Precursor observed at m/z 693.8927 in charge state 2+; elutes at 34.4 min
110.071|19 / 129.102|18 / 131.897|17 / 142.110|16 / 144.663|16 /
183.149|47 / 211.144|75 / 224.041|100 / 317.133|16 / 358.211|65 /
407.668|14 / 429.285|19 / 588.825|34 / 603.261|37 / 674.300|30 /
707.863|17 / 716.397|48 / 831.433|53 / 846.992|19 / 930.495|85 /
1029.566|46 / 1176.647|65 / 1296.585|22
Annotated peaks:
- 716.397: y6
- 831.433: y7
- 930.495: y8
- 1029.566: y9
- 1176.647: y10
- 588.825: y10++
- 211.144: b2
- 358.211: b3
- 183.149: a2
Shortlist:
1. PLFVVDGENIKR | 90%
PTMs: none | Molecular formula: C63H103N17O18 | Explained intensity: 59% | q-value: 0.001 | Protein's organism: Eubacterium maltosivorans | Neutral mass: 1385.771 Da

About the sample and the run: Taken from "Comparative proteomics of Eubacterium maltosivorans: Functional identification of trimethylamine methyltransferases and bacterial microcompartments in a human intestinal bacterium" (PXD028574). The sample was prepared from Eubacterium maltosivorans. The peptides result from digestion with trypsin. Recorded with HCD fragmentation (instrument: Orbitrap Exploris 480).